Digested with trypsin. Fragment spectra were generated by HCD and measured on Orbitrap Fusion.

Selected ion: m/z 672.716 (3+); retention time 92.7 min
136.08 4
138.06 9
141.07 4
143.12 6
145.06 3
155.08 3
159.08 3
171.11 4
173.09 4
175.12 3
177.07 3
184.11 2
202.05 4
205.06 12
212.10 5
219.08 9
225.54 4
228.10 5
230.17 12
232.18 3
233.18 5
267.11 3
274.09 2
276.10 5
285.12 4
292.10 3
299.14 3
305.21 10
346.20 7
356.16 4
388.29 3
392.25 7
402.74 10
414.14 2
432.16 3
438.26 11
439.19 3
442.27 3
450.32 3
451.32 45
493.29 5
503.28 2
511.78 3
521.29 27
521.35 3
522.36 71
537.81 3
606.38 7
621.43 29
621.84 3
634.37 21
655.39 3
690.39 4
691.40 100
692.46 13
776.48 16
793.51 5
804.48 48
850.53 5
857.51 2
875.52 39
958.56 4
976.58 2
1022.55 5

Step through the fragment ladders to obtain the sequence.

The neutral mass calculated from the precursor m/z 672.716 and charge 3+ is 2015.126 Da.

For the y series, read from the C-terminus and start from water plus a proton (19.018):
y1 451.32: +432.30 = K(+304.21)
y2 522.36: +71.04 = A
y3 621.43: +99.07 = V
y4 692.46: +71.03 = A
y5 793.51: +101.05 = T
y6 850.53: +57.02 = G
From the last y ion to the intact peptide (MH+): 1165.60 = an unread stretch

Reading from the N-terminal end, the b series starts at a proton (1.007):
b1 392.25: +391.24 = S with the terminal +304.21
b2 521.29: +129.04 = E
b3 634.37: +113.08 = L/I
b4 691.40: +57.03 = G
b5 804.48: +113.08 = L/I
b6 875.52: +71.04 = A
b7 1022.55: +147.03 = M(+15.99)

The complement of y 850.53 lies 144.06 from b 1022.55: possibly G + S

From these steps alone: [TMTpro]-SELGLAM[Oxidation]<gap 144.06>GTAVAK[TMTpro]. Leu and Ile weigh the same, so both are written L.

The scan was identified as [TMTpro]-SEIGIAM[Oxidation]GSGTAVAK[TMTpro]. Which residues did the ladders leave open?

- GS: calculated 144.053, observed 144.06
Whole peptide: calculated 2015.122 Da, measured 2015.126.

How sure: 0.99
Fragment ions:
- 141.07: internal-GT-18
- 143.12: internal-IG-28
- 145.06: internal-GS
- 155.08: internal-TA-18
- 159.08: internal-GT
- 171.11: internal-IG
- 173.09: internal-TA
- 177.07: internal-M[Oxidation]G-28
- 205.06: internal-M[Oxidation]G
- 219.08: internal-AM[Oxidation]
- 274.09: internal-M[Oxidation]GS-18
- 276.10: internal-AM[Oxidation]G
- 292.10: internal-M[Oxidation]GS
- 305.21: intact tag
- 392.25: b1
- 451.32: y1
- 493.29: a2
- 503.28: b2-18
- 521.29: b2
- 522.36: y2
- 606.38: a3
- 621.43: y3
- 634.37: b3
- 691.40: b4
- 692.46: y4
- 776.48: y5-17
- 793.51: y5
- 804.48: b5
- 850.53: y6
- 857.51: b6-18
- 875.52: b6
- 958.56: b7-64
- 976.58: y8-18
- 1022.55: b7